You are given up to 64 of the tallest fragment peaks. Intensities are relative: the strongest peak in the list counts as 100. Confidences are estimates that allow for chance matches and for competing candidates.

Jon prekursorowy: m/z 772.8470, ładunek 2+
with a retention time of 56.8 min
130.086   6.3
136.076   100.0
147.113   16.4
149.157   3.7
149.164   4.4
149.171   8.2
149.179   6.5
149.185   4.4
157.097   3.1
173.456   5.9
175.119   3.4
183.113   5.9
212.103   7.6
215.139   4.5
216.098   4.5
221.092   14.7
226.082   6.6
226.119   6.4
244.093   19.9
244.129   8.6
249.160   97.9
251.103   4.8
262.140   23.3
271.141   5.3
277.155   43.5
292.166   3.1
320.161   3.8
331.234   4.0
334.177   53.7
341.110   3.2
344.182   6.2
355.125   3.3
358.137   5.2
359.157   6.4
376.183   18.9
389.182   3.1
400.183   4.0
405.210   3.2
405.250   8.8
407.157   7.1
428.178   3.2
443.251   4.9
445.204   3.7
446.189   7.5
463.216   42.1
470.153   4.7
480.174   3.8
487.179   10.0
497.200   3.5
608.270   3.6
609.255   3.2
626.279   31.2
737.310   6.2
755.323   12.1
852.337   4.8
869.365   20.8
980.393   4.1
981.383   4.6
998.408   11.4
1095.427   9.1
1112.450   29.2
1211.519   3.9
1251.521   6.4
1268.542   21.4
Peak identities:
130.086	y1-NH3+
136.076	Imm-Y
147.113	y1+
157.097	internal GV
216.098	internal NE-CO
221.092	internal YG
226.082	internal NE-H2O
244.093	internal NE
244.129	y2-H2O+
249.160	a2+
251.103	internal YS
262.140	y2+
271.141	internal GVN
277.155	b2+
320.161	internal YGV
334.177	b3+
358.137	internal NEN
359.157	y3-NH3+
376.183	y3+
400.183	internal GVNE
407.157	internal NEY
445.204	y4-H2O+
446.189	y4-NH3+
463.216	y4+
480.174	internal YSND
487.179	internal NENE
608.270	y5-H2O+
609.255	y5-NH3+
626.279	y5+
737.310	y6-H2O+
755.323	y6+
852.337	y7-NH3+
869.365	y7+
980.393	y8-H2O+
981.383	y8-NH3+
998.408	y8+
1095.427	y9-NH3+
1112.450	y9+
1211.519	y10+
1251.521	y11-NH3+
1268.542	y11+
Proposed sequence: LYGVNENEYSNDK
P(correct): 99%
Modified residues: none; Matched intensity: 86%; Bonds covered: 11 of 12; Observed mass: 1543.679 Da

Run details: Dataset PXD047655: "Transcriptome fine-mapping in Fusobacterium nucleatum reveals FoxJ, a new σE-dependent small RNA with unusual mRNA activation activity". Taxon: Fusobacterium nucleatum subsp. nucleatum ATCC 23726. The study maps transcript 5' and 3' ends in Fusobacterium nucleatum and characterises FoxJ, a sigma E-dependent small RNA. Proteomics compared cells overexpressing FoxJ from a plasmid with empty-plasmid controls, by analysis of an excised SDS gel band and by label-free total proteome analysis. The sample: strain: ATCC 23726; material: cells; genome: NZ_CP028109.1. The digest was prepared with trypsin. Instrument: Orbitrap Fusion (fragmentation by HCD).